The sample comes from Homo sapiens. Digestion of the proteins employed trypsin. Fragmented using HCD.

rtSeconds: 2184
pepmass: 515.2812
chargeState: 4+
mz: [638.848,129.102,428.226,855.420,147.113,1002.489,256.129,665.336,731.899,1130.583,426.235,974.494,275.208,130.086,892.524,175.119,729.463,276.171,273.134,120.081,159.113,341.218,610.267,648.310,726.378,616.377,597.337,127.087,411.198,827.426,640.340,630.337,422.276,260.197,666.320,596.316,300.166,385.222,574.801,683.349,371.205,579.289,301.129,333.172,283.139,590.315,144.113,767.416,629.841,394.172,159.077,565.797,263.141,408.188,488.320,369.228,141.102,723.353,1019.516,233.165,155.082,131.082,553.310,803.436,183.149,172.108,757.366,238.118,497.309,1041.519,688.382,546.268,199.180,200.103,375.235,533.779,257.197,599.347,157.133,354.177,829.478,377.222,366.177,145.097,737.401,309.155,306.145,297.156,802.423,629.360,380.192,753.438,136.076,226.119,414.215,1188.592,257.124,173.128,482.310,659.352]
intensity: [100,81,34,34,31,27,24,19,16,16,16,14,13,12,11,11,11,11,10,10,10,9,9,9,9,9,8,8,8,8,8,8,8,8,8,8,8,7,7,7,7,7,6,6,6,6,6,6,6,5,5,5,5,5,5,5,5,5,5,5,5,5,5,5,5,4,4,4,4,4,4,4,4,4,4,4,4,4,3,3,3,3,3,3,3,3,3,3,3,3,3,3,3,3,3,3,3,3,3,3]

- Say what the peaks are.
  120.081 is imm. F, 127.087 is int(GP-28), 129.102 is y1-18, 130.086 is y1-17, 131.082 is int(AS-28), 144.113 is a1, 147.113 is y1, 155.082 is int(GP), 159.077 is int(AS), 172.108 is b1, 200.103 is int(QA), 226.119 is int(AGP), 238.118 is int(PAS-18), 256.129 is int(PAS), 257.124 is int(QAG), 257.197 is y2-18, 263.141 is b5^2+, 275.208 is y2, 276.171 is int(FK), 283.139 is b2-17, 297.156 is int(AGPA), 300.166 is b2, 333.172 is b7-18^2+, 354.177 is b3-17, 371.205 is b3, 411.198 is b4-17, 422.276 is y3, 426.235 is y10^3+, 428.226 is b4, 533.779 is y8^2+, 579.289 is b6-17, 596.316 is b6, 597.337 is int(PLRTE), 629.841 is y10-18^2+, 630.337 is y10-17^2+, 638.848 is y10^2+, 665.336 is b7-18, 666.320 is b7-17, 683.349 is b7, 688.382 is y11^2+, 726.378 is int(PLRTEE), 731.899 is y12^2+, 767.416 is y13^2+

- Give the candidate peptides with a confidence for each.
  (carb)-KQAGPASVPLRTEEEFKK
Posterior probability: 99%
Other candidates: none

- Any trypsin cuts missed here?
  Uncut after K1, R11 and K17; total 3.

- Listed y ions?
  y1, y2, y3, y8, y10, y11, y12 and y13.